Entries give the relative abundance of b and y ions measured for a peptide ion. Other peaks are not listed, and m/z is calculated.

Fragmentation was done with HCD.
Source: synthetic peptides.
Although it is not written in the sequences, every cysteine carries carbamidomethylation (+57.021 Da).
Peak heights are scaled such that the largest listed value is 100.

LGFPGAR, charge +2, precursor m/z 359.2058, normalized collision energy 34
171.113 (I=11) b2
175.119 (I=65) y1
200.619 (I=23) y4^2
246.156 (I=3) y2
303.178 (I=19) y3
400.230 (I=100) y4
547.299 (I=9) y5
604.320 (I=41) y6

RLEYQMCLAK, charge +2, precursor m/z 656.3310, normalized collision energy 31
147.113 (I=100) y1
218.150 (I=46) y2
331.234 (I=17) y3
345.682 (I=18) b5^2
399.235 (I=17) b3
411.202 (I=24) b6^2
491.265 (I=10) y4
521.738 (I=3) y8^2
562.298 (I=2) b4
622.305 (I=12) y5
690.357 (I=43) b5
821.397 (I=33) b6
913.427 (I=6) y7
981.428 (I=23) b7
1094.512 (I=33) b8
1155.554 (I=1) y9
1165.549 (I=43) b9

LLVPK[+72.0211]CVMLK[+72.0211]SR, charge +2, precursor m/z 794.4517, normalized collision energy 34
175.119 (I=9) y1
227.175 (I=100) b2
262.151 (I=7) y2
326.244 (I=3) b3
462.267 (I=12) y3
575.351 (I=15) y4
706.392 (I=28) y5
805.460 (I=27) y6

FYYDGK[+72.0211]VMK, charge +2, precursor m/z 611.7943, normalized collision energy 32
147.113 (I=63) y1
278.153 (I=14) y2
289.173 (I=3) y4^2
311.139 (I=27) b2
377.222 (I=15) y3
456.728 (I=2) y7^2
474.202 (I=1) b3
538.260 (I=2) y8^2
577.338 (I=6) y4
634.359 (I=40) y5
749.386 (I=65) y6
912.450 (I=100) y7
1075.513 (I=27) y8

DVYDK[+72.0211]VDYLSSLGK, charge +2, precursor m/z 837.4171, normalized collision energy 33
147.113 (I=37) y1
204.134 (I=62) y2
215.103 (I=84) b2
317.218 (I=36) y3
378.166 (I=21) b3
404.250 (I=60) y4
491.282 (I=78) y5
493.193 (I=9) b4
604.366 (I=32) y6
635.796 (I=9) b10^2
693.309 (I=37) b5
767.430 (I=44) y7
882.457 (I=100) y8
981.525 (I=50) y9
1181.641 (I=23) y10
1296.668 (I=23) y11

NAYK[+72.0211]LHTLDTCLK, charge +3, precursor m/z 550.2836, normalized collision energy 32
147.113 (I=100) y1
186.087 (I=81) b2
260.197 (I=31) y2
349.151 (I=25) b3
420.228 (I=3) y3
521.275 (I=85) y4
550.792 (I=23) y9^2
900.457 (I=13) b7

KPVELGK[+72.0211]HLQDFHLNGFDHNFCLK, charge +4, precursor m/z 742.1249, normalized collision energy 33
147.113 (I=100) y1
226.155 (I=32) b2
260.197 (I=55) y2
325.223 (I=16) b3
454.266 (I=34) b4
481.277 (I=74) b8^2
537.819 (I=21) b9^2
601.848 (I=35) b10^2
610.328 (I=26) b15^3
629.336 (I=24) b16^3
659.362 (I=82) b11^2
732.896 (I=28) b12^2
800.383 (I=27) y19^3
800.401 (I=51) b20^3
801.425 (I=33) b13^2
824.488 (I=50) b7
961.547 (I=23) b8
1137.515 (I=35) y9
1202.689 (I=24) b10
1317.716 (I=21) b11

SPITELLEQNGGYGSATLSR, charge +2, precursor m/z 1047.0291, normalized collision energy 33
175.119 (I=37) y1
185.092 (I=26) b2
262.151 (I=8) y2
298.176 (I=14) b3
399.224 (I=19) b4
528.266 (I=15) b5
641.350 (I=11) b6
691.373 (I=17) y7
854.437 (I=100) y8
968.480 (I=19) y10
1082.522 (I=29) y11
1210.581 (I=21) y12
1239.622 (I=54) b12
1339.624 (I=33) y13
1452.708 (I=16) y14

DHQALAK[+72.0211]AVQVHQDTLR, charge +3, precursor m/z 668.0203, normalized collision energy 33
175.119 (I=15) y1
253.093 (I=100) b2
283.140 (I=3) b5^2
288.203 (I=3) y2
381.152 (I=34) b3
385.201 (I=20) y6^2
389.251 (I=21) y3
418.717 (I=8) b7^2
434.735 (I=4) y7^2
452.189 (I=22) b4
454.235 (I=9) b8^2
498.765 (I=3) y8^2
504.278 (I=15) y4
548.299 (I=6) y9^2
565.273 (I=13) b5
583.817 (I=9) y10^2
632.336 (I=32) y5
636.310 (I=19) b6
683.875 (I=18) y11^2
719.394 (I=16) y12^2
769.395 (I=67) y6
775.936 (I=12) y13^2
807.405 (I=1) b14^2
811.455 (I=16) y14^2
836.426 (I=16) b7
868.464 (I=40) y7
875.484 (I=14) y15^2
907.463 (I=22) b8
996.522 (I=46) y8
1006.532 (I=7) b9
1095.591 (I=29) y9
1134.590 (I=5) b10
1166.628 (I=35) y10
1233.659 (I=4) b11
1366.744 (I=10) y11
1437.781 (I=6) y12
1550.865 (I=2) y13

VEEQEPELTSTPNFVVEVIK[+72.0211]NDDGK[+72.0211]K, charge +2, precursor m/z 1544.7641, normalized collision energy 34
147.113 (I=7) y1
229.118 (I=43) b2
347.229 (I=16) y2
358.161 (I=22) b3
404.250 (I=47) y3
486.219 (I=20) b4
519.277 (I=24) y4
615.262 (I=44) b5
634.304 (I=28) y5
712.315 (I=6) b6
748.347 (I=57) y6
841.357 (I=12) b7
948.463 (I=100) y7
954.441 (I=14) b8
1055.489 (I=6) b9
1061.547 (I=67) y8
1160.616 (I=29) y9
1289.658 (I=31) y10
1388.727 (I=32) y11
1487.795 (I=14) y12
1845.959 (I=28) y15